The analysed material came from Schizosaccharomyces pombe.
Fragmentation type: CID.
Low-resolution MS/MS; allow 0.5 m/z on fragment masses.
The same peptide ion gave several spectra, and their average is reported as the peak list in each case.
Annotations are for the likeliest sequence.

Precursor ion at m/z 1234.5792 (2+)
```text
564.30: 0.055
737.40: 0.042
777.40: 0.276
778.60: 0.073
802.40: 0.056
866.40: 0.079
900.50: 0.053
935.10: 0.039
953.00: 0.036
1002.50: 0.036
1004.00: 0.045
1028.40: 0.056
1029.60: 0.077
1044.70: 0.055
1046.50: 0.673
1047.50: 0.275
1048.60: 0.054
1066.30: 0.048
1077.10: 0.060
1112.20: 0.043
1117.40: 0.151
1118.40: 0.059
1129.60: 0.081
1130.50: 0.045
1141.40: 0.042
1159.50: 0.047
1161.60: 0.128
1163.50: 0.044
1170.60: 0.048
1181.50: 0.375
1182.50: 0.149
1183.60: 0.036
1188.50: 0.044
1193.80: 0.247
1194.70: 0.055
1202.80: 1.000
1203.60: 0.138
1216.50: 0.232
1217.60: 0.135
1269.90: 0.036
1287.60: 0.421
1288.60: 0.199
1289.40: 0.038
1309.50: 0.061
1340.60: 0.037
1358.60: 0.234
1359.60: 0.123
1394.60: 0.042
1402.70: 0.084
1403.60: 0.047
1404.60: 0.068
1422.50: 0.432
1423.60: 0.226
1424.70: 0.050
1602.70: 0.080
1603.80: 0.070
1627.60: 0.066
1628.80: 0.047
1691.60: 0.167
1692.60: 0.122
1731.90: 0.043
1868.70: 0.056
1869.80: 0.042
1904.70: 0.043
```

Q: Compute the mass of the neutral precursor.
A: Neutral mass = 2 × (m/z − 1.00728) = 2467.144 Da.

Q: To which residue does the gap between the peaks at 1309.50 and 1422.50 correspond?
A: Taking the difference yields 113.00, in agreement with leucine or isoleucine (L/I), residue mass 113.08.

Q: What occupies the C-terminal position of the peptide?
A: The residue is lysine (K).

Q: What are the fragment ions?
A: y5 564.30; y7 777.40; y10 1046.50; y11 1159.50; y12 1216.50; y13 1287.60; y14 1402.70; y16 1602.70; y17 1731.90; y20^2 1077.10; b6 737.40; b9 1066.30; b10 1181.50; b12 1309.50; b13 1422.50; b16 1691.60; b18 1904.70; b22^2 1161.60; y10-H2O 1028.40; y10-NH3 1029.60; b10-H2O 1163.50; b13-H2O 1404.60; a13 1394.60; y7 13C 778.60; y10 13C 1047.50; b10 13C 1182.50; y12 13C 1217.60; y13 13C 1288.60; y14 13C 1403.60; b13 13C 1423.60; y16 13C 1603.80; b16 13C 1692.60

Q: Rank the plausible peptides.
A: SVEM[Oxidation]HHESLDAGLPGDNVGFNVK (very strong)

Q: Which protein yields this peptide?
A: Elongation factor 1-alpha-A (tef101, P0CT53), residues 289 to 311 (not unique: other genes encoding it, 2).

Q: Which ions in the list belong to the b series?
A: b6, b9, b10, b12, b13, b16, b18 and b22.

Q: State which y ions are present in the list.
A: y5, y7, y10, y11, y12, y13, y14, y16, y17 and y20.